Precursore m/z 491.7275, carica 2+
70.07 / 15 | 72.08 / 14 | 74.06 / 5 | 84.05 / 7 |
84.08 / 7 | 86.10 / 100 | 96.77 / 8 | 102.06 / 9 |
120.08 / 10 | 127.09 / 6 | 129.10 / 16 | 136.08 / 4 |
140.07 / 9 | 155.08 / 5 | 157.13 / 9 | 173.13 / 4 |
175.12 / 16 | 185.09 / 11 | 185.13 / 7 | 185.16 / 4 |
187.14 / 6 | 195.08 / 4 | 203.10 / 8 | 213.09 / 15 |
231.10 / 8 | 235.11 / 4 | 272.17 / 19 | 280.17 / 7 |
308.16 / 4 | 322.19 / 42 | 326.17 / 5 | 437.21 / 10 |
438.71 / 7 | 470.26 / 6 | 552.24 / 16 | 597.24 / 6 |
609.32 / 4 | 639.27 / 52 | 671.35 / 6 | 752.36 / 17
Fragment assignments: y1 +R at 175.12, y2 +F at 322.19, y3 +D at 437.21, y4 +D at 552.24, y5 +S at 639.27, y6 +L at 752.36, b2 +ET at 231.10, b2-H2O at 213.09, b3-H2O at 326.17, a1 at 102.06, a2 at 203.10, imm T at 74.06, imm E-H2O at 84.05, imm L/I at 86.10, imm F at 120.08
First choice: ETLSDDFR
Conf.: 0.99
Calculated mass: 981.4403 Da; Backbone bonds with an ion: 6 of 7; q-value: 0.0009; Neutral mass: 981.440 Da

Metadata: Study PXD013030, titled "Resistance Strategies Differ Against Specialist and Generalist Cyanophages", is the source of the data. Cleaved with trypsin. Instrument: Q Exactive, HCD.